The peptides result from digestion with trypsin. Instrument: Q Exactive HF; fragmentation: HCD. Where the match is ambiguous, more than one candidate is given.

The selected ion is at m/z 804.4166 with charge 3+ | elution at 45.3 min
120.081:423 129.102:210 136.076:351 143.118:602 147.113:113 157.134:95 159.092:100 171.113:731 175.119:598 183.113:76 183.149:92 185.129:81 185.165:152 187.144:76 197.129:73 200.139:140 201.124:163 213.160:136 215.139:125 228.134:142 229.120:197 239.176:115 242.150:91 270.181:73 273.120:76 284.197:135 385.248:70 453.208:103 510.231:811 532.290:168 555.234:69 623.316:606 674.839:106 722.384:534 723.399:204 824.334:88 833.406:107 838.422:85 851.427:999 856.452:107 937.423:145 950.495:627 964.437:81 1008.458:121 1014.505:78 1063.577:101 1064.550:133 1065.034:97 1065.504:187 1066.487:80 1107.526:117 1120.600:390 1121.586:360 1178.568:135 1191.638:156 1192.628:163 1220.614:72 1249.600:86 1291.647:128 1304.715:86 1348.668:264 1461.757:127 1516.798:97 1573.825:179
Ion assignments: 175.119 -> y1; 453.208 -> y3; 510.231 -> y4; 623.316 -> y5; 722.384 -> y6; 851.427 -> y7; 950.495 -> y8; 1063.577 -> y9; 532.290 -> y9++; 1120.600 -> y10; 1191.638 -> y11; 1304.715 -> y12; 1516.798 -> y14; 1573.825 -> y15; 171.113 -> b2; 284.197 -> b3; 385.248 -> b4; 838.422 -> b8; 1107.526 -> b11; 1220.614 -> b12; 1291.647 -> b13; 1348.668 -> b14; 674.839 -> b14++; 1461.757 -> b15; 273.120 -> y2-NH3; 143.118 -> a2; 157.134 -> int. AL-CO; 185.129 -> int. AL; 185.165 -> int. LV-CO; 187.144 -> int. LT-CO; 197.129 -> int. LT-H2O; 201.124 -> int. DL-CO; 213.160 -> int. LV; 215.139 -> int. LT; 229.120 -> int. DL; 242.150 -> int. LAG; 270.181 -> int. GLV; 136.076 -> imm Y
Best match: VALTGQMHGPDLAGLVEVLGYDR [0.99]
Modifications: none | Chemical formula: C106H171N29O33S | Monoisotopic mass: 2410.2315 Da | Bonds covered: 16 of 22 | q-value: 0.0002 | Stretches of unproven order: V1-A2, G5-H8, P10-D11, Y21-D22